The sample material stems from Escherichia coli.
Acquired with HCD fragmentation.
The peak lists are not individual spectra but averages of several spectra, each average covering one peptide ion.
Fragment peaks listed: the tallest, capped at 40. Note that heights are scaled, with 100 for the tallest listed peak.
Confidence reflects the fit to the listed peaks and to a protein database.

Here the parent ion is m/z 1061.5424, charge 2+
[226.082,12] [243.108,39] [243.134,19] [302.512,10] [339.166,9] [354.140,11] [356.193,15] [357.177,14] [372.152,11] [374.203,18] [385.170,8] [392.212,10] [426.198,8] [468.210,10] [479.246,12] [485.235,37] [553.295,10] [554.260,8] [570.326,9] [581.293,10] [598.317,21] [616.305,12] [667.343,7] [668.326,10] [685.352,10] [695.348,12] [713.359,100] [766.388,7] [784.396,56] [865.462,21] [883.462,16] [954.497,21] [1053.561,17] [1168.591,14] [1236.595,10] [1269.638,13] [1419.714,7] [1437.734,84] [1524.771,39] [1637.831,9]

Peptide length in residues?
Residues: 21.

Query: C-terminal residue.
Lysine (K)

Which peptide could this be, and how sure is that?
LENQLSPATDVAVAPHSSASK (0.99)

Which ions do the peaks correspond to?
392.212,y4
479.246,y5
616.305,y6
713.359,y7
784.396,y8
883.462,y9
1053.561,y11
1269.638,y13
1437.734,y15
1524.771,y16
1637.831,y17
243.134,b2
357.177,b3
485.235,b4
598.317,b5
685.352,b6
954.497,b9
1168.591,b11
374.203,y4-H2O
695.348,y7-H2O
766.388,y8-H2O
865.462,y9-H2O
1419.714,y15-H2O
339.166,b3-H2O
468.210,b4-NH3
581.293,b5-NH3
667.343,b6-H2O
668.326,b6-NH3
570.326,a5
243.108,internal-NQ
354.140,internal-ENQ-H2O
356.193,internal-NQL
372.152,internal-ENQ
385.170,internal-PATD